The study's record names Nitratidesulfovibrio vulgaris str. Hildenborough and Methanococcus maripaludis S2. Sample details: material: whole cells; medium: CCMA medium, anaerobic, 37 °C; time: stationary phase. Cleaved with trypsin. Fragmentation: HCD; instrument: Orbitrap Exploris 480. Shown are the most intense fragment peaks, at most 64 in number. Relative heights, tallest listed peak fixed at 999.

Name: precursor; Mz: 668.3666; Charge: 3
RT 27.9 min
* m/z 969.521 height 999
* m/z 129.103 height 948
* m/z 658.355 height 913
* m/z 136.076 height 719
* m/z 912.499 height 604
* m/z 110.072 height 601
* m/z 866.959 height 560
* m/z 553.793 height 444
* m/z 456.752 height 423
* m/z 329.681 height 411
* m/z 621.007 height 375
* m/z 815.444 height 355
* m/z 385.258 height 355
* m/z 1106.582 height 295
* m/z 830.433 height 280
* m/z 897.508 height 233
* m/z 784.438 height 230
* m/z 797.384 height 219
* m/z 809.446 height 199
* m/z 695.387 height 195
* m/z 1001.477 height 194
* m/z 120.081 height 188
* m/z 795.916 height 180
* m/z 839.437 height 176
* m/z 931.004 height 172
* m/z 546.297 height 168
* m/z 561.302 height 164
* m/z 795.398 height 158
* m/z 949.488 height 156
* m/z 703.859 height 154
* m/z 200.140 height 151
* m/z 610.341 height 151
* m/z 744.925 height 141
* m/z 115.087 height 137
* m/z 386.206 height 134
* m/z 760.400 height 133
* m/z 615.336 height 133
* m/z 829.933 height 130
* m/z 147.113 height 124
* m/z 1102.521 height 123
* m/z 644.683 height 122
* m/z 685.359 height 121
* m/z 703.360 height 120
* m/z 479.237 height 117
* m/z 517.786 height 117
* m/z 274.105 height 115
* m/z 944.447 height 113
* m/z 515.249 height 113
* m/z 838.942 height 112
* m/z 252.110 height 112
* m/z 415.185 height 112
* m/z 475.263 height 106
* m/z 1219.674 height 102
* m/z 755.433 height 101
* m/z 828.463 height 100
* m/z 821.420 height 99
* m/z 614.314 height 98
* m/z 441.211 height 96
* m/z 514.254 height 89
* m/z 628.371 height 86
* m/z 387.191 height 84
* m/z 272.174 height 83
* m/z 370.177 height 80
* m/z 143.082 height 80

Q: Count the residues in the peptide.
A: The peptide has 19 residues.

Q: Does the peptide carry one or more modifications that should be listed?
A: Modifications to report: none.

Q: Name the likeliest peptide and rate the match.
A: {"AAKDEVAVLHGPPAFDIPR": "99%"}

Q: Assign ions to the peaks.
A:
969.521 y_9
912.499 y_8
110.072 immonium H
866.959 y_16^2
553.793 y_10^2
456.752 y_8^2
621.007 y_17^3
815.444 y_7
385.258 y_3
1106.582 y_10
897.508 b_9
809.446 y_15^2
695.387 y_13^2
120.081 immonium F
931.004 y_17^2
546.297 b_11^2
200.140 internal AK
610.341 y_11^2
744.925 y_14^2
115.087 a_2
386.206 b_4
644.683 y_18^3
685.359 b_7
517.786 b_10^2
515.249 b_5
415.185 internal DEVA
1219.674 y_11
614.314 b_6
272.174 y_2
143.082 b_2
Probable second peptide in the scan: FSTGFESYVGSR, 2+, precursor 668.81. Ions: y_7 797.384, y_8 944.447, y_9 1001.477, y_10 1102.521